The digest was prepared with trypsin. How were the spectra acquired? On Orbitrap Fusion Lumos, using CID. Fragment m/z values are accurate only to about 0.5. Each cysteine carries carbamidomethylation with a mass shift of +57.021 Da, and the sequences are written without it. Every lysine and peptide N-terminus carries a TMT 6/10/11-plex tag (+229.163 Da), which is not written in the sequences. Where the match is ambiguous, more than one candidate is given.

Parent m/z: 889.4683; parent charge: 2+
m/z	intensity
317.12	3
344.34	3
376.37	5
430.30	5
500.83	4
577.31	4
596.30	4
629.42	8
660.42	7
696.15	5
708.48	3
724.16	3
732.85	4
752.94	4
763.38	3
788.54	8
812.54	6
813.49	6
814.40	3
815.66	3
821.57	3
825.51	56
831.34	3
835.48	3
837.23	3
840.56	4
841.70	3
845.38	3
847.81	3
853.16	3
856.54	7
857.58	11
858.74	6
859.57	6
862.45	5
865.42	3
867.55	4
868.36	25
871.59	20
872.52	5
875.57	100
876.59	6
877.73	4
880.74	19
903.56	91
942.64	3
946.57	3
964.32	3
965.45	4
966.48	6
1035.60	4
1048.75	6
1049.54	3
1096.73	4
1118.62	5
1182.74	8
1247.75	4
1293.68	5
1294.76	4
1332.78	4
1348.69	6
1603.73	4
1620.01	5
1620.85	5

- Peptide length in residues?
  13 residues long.

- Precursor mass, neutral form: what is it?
  (m/z − 1.00728) × 2 = 1776.922 Da.

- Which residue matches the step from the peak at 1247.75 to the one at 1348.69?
  Here the gap is 100.94, a match for threonine (T) with its residue mass of 101.05.

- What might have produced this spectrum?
  SLTEQDPYNNIVR, almost certain, 99%

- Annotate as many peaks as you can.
  b1 317.12
b2 430.30
b4 660.42
b5 788.54
y7-H2O 857.58
y7-H2O+i 858.74
y7 875.57
y7+i 876.59
prec-H2O^2 880.74
b6 903.56
y9 1118.62
y10 1247.75
y11 1348.69
b12 1603.73

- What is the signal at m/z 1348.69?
  The peak at m/z 1348.69 belongs to y11, i.e. the last 11 residues (TEQDPYNNIVR), charge 1+.